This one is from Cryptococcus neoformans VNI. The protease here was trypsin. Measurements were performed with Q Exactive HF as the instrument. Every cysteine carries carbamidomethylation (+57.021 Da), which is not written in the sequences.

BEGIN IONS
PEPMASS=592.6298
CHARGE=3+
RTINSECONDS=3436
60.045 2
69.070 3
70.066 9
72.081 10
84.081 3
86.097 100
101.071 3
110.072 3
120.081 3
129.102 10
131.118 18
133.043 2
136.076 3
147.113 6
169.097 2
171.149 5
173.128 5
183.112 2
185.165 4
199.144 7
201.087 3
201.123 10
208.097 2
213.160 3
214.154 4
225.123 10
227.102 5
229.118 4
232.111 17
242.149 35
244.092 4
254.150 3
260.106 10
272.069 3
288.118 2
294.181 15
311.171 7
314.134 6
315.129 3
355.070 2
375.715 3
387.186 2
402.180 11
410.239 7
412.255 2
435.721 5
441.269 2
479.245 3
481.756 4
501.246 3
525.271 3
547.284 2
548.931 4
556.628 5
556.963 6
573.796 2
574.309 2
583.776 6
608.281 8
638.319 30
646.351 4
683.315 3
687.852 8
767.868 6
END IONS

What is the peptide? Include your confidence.
IQCVPESPDSFVNRK [confident, 99%]

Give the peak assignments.
Imm-S (60.045); Imm-P (70.066); Imm-V (72.081); Imm-K-NH3 (84.081); Imm-L/I (86.097); Imm-Q (101.071); Imm-F (120.081); y1-H2O (129.102); Imm-C(cam) (133.043); y1 (147.113); a2 (214.154); b2-NH3 (225.123); internal PE (227.102); internal CV-CO (232.111); b2 (242.149); internal CV (260.106); internal PES (314.134); y6 2+ (375.715); b3 (402.180); y8 2+ (481.756); b4 (501.246); y9 2+ (525.271); y11 2+ (638.319); y12 2+ (687.852); y13 2+ (767.868)